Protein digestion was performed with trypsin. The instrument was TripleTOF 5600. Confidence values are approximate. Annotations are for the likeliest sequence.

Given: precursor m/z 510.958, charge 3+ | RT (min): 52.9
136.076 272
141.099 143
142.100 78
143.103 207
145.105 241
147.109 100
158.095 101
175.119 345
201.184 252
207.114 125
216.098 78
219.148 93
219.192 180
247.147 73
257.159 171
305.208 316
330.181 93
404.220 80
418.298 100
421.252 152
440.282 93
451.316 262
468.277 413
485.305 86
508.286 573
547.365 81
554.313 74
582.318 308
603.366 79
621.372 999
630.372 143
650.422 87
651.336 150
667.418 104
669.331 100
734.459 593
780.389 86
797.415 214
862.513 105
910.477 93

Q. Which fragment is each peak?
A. 175.119 [y1 +R], 421.252 [y3 +FV], 508.286 [y4 +S], 621.372 [y5 +L], 734.459 [y6 +L], 862.513 [y7 +Q], 468.277 [b1 +(+304.21)-Y], 582.318 [b2 +N], 797.415 [b4 +SQ], 158.095 [y1-NH3], 257.159 [y2-NH3], 603.366 [y5-H2O], 651.336 [b3-H2O], 780.389 [b4-NH3], 440.282 [a1], 216.098 [int SQ], 136.076 [imm(Y)]

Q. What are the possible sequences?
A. (+304.21)-YNSQLLSFVR
Assignment confidence: 0.99
Lower-ranked matches: none

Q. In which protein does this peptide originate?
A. Transferrin receptor protein 1 (TFRC, P02786), residues 614 to 623.